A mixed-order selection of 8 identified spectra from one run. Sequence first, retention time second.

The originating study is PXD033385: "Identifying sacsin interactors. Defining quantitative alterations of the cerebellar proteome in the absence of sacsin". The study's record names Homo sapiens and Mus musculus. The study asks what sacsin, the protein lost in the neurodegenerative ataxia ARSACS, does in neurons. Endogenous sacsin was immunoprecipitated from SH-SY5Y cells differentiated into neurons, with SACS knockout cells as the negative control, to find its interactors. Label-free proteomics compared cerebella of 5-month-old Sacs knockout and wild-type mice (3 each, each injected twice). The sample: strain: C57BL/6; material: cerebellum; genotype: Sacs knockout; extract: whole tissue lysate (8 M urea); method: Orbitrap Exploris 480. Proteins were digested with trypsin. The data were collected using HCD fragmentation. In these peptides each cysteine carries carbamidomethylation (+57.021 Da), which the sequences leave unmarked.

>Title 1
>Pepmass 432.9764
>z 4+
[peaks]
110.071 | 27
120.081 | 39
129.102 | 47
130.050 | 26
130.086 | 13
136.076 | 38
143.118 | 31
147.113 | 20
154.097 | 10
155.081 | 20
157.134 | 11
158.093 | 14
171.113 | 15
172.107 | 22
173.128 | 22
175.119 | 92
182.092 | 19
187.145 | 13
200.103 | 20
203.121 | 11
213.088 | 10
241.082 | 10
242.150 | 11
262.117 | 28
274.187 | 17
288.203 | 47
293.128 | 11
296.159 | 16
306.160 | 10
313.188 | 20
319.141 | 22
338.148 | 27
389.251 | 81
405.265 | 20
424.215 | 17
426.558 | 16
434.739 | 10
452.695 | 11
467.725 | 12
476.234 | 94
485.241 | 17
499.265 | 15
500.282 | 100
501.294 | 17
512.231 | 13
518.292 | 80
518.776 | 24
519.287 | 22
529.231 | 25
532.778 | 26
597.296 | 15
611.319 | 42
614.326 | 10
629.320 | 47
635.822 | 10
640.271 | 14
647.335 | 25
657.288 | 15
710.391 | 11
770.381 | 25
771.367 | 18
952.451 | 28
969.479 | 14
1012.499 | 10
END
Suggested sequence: QALQGEREGLEETLR (prob. 99%)
Peaks accounted for: GL-CO internal (143.118), y1-NH3 (158.093), GL internal (171.113), a2 (172.107), y1 (175.119), b2-H2O (182.092), b2 (200.103), LQ internal (242.150), y2 (288.203), b3-NH3 (296.159), b3 (313.188), y3 (389.251), b4-NH3 (424.215), b9-H2O++ (476.234), b9++ (485.241), y4-H2O (500.282), y4 (518.292), b10-H2O++ (532.778), b11-H2O++ (597.296), y5-H2O (629.320), y11-H2O++ (635.822), y5 (647.335), b9-NH3 (952.451), b9 (969.479)
Eluted at 32.9 min

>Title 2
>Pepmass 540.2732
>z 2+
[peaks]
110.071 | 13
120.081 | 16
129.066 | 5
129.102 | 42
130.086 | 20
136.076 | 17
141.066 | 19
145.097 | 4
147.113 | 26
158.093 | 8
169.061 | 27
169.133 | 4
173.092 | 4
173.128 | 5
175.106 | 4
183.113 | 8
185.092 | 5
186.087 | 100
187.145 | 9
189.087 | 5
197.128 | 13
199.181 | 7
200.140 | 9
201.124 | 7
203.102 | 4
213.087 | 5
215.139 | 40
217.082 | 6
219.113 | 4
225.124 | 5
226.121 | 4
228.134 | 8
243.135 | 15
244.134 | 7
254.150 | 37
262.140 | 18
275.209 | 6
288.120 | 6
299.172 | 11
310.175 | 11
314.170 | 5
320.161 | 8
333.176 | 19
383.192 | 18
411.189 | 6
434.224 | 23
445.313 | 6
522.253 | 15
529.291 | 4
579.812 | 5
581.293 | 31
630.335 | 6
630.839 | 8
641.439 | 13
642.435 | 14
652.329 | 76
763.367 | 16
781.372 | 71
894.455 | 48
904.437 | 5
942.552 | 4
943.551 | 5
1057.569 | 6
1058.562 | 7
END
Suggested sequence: ANLEAFTADK (prob. 99%)
Peaks accounted for: imm(F) (120.081), y1-H2O (129.102), y1-NH3 (130.086), TA-CO internal (145.097), y1 (147.113), a2 (158.093), b2-NH3 (169.061), TA internal (173.092), b2 (186.087), NL-CO internal (200.140), LE-CO internal (215.139), AF internal (219.113), LE-H2O internal (225.124), NL internal (228.134), LE internal (243.135), y2 (262.140), TAD internal (288.120), b3 (299.172), LEA internal (314.170), AFT internal (320.161), y3 (333.176), b4-NH3 (411.189), y4 (434.224), y5 (581.293), y6 (652.329), y7-H2O (763.367), y7 (781.372), y8 (894.455)
Eluted at 33.1 min

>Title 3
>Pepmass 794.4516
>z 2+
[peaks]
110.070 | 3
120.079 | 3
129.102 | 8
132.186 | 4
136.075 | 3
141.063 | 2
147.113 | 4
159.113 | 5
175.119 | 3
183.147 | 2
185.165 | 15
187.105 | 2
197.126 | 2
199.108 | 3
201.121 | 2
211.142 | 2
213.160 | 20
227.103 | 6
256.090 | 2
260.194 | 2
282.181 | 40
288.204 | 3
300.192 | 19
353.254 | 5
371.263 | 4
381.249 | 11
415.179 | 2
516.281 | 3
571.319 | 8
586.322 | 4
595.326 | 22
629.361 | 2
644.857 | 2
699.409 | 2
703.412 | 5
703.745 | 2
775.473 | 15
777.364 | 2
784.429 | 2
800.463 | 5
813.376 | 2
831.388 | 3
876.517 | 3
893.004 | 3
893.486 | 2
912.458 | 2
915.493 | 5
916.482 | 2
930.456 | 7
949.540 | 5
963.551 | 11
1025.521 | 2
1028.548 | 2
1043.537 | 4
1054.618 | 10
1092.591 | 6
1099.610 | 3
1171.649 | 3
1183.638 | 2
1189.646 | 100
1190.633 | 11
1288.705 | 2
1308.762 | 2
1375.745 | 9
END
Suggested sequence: VLSVPESTPFTAVLK (prob. 99%)
Peaks accounted for: imm(F) (120.079), y1-H2O (129.102), y1 (147.113), a2 (185.165), TP internal (199.108), b2 (213.160), PE internal (227.103), y2 (260.194), b3-H2O (282.181), b3 (300.192), b4-H2O (381.249), PEST internal (415.179), PFTAV internal (516.281), y11-H2O++ (586.322), y11++ (595.326), PFTAVL internal (629.361), y12++ (644.857), y7 (775.473), y8 (876.517), y9 (963.551), y10 (1092.591), y11 (1189.646), y12 (1288.705), y13 (1375.745)
Eluted at 65.7 min

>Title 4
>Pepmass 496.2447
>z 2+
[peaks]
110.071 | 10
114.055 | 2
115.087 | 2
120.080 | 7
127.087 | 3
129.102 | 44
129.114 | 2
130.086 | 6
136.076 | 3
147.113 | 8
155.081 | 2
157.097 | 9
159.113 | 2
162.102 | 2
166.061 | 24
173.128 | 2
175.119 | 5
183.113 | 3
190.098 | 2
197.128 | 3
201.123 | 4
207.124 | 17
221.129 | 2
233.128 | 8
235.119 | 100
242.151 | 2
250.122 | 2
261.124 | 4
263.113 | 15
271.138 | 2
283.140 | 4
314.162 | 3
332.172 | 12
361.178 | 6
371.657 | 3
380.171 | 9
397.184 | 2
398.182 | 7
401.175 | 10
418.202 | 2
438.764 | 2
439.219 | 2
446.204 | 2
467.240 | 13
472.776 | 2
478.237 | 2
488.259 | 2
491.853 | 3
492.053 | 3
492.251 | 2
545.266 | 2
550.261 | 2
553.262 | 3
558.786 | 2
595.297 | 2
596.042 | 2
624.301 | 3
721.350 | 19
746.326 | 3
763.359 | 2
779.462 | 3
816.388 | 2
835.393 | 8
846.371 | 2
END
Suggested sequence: GVNPANYEK (prob. 99%)
Peaks accounted for: a2 (129.102), y1-NH3 (130.086), imm(Y) (136.076), y1 (147.113), b2 (157.097), b3 (271.138), NPA internal (283.140), y6++ (361.178), NPAN internal (397.184), y7++ (418.202), y3 (439.219), PANY internal (446.204), y4 (553.262), y5 (624.301), y6 (721.350), y7 (835.393)
Eluted at 19.2 min

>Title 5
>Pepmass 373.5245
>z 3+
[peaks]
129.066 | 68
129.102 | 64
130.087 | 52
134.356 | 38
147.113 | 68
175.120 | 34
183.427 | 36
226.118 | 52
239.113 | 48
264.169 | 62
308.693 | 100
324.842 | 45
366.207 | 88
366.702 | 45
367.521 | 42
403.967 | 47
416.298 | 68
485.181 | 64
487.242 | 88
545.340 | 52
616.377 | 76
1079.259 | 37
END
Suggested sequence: QQMDAELRK (prob. 99%)
Peaks accounted for: y1-H2O (129.102), y1-NH3 (130.087), y1 (147.113), b2-H2O (239.113), y4-H2O++ (264.169), y5++ (308.693), y6++ (366.207), p-H2O+++ (367.521), y3 (416.298), b4-H2O (485.181), y8-NH3++ (487.242), y4 (545.340), y5 (616.377)
Eluted at 14.6 min

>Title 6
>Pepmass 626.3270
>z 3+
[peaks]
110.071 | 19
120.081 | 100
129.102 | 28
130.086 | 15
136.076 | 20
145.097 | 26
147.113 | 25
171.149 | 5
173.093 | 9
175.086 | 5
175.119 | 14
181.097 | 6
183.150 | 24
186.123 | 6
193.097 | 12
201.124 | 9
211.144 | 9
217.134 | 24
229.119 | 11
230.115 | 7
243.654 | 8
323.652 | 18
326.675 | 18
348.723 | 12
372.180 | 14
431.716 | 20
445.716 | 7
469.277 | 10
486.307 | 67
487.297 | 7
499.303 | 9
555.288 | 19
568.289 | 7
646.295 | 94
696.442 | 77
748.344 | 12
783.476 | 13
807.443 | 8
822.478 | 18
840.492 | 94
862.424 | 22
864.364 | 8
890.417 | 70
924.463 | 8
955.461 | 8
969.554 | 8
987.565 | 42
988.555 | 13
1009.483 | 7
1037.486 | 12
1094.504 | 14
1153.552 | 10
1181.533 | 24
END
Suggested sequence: TRLDCPFFGSPIPTLR (prob. 99%)
Peaks accounted for: imm(F) (120.081), y1 (175.119), PI-CO internal (183.150), b3++ (186.123), LD-CO internal (201.124), PI internal (211.144), LD internal (229.119), y4++ (243.654), b5++ (323.652), y6++ (348.723), b6++ (372.180), b7++ (445.716), y4-NH3 (469.277), y4 (486.307), b5 (646.295), y6 (696.442), y7 (783.476), y8-H2O (822.478), y8 (840.492), a7 (862.424), b7 (890.417), y9-H2O (969.554), y9 (987.565), b8 (1037.486), b9 (1094.504), a10 (1153.552), b10 (1181.533)
Eluted at 63.2 min

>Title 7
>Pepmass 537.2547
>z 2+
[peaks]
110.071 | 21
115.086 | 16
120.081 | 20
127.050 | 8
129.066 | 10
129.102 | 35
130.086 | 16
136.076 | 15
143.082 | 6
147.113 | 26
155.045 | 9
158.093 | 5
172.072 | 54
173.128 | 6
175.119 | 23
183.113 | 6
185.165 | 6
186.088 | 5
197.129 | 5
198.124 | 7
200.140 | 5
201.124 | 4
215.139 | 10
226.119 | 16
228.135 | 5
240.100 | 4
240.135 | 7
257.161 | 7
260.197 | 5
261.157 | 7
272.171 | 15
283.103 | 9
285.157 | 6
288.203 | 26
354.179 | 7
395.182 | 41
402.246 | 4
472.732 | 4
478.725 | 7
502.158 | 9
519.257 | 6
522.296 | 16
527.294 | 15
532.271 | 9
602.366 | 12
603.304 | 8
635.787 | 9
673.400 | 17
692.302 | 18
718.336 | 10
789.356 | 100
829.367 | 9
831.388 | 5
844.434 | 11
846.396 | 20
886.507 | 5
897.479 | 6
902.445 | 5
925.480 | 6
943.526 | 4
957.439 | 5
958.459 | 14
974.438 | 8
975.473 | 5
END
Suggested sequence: GNLPCEDLR (prob. 99%)
Peaks accounted for: b2-NH3 (155.045), y1-NH3 (158.093), b2 (172.072), y1 (175.119), a3 (257.161), b3 (285.157), y2 (288.203), y6++ (395.182), PCED internal (502.158), y4 (532.271), y5 (692.302), y6 (789.356), y7 (902.445)
Eluted at 27.1 min

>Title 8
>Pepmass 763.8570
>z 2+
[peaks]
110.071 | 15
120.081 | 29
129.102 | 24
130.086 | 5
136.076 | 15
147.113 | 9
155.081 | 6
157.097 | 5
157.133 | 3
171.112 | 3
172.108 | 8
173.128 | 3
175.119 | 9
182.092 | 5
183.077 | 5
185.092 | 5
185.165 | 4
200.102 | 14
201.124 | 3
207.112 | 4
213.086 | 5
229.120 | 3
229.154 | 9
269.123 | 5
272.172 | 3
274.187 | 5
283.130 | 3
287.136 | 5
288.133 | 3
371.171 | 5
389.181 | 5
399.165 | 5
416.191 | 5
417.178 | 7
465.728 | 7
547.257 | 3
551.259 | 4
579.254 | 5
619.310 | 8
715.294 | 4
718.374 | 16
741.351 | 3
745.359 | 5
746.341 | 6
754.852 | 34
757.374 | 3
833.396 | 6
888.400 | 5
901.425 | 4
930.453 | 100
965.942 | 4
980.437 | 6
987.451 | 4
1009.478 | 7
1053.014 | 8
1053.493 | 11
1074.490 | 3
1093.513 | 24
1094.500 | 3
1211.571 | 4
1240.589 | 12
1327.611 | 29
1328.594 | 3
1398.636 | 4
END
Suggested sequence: QASFYPDVSEEVR (prob. 99%)
Peaks accounted for: imm(F) (120.081), imm(Y) (136.076), a2 (172.108), y1 (175.119), b2-H2O (182.092), b2-NH3 (183.077), PD-CO internal (185.092), b2 (200.102), PD internal (213.086), b3-H2O (269.123), y2 (274.187), b3 (287.136), b4-H2O (416.191), b4-NH3 (417.178), y8++ (465.728), y9++ (547.257), b5-H2O (579.254), y5 (619.310), y6 (718.374), p-H2O++ (754.852), y7 (833.396), y8 (930.453), y9 (1093.513), y10 (1240.589), y11 (1327.611), y12 (1398.636)
Eluted at 45.3 min